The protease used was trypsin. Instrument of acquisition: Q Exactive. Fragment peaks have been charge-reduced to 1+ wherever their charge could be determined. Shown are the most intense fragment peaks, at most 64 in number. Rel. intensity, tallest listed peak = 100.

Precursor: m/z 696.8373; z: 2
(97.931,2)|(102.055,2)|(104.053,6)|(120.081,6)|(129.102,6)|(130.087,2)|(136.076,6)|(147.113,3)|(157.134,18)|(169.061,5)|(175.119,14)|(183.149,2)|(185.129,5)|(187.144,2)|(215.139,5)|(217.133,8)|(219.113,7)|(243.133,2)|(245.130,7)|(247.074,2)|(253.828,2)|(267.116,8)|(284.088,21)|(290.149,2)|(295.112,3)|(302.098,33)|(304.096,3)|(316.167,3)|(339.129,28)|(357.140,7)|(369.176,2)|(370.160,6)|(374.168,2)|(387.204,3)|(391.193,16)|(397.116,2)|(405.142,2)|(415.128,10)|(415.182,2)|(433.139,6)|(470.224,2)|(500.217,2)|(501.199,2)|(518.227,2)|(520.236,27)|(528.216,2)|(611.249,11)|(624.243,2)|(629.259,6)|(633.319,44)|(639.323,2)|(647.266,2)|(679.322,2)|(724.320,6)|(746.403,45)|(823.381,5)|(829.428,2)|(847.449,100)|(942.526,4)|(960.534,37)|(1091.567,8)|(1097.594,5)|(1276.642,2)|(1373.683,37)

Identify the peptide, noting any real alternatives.
EGDMLTLLESER (0.99)

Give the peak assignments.
m/z 175.119: y1
m/z 391.193: y3
m/z 520.236: y4
m/z 633.319: y5
m/z 746.403: y6
m/z 847.449: y7
m/z 960.534: y8
m/z 1091.567: y9
m/z 302.098: b3
m/z 433.139: b4
m/z 647.266: b6
m/z 374.168: y3-NH3
m/z 942.526: y8-H2O
m/z 169.061: b2-H2O
m/z 284.088: b3-H2O
m/z 415.128: b4-H2O
m/z 528.216: b5-H2O
m/z 629.259: b6-H2O
m/z 102.055: a1
m/z 405.142: a4
m/z 187.144: internal LT-CO
m/z 215.139: internal LT
m/z 243.133: internal LE
m/z 245.130: internal ML
m/z 247.074: internal DM
m/z 304.096: internal GDM
m/z 104.053: imm. M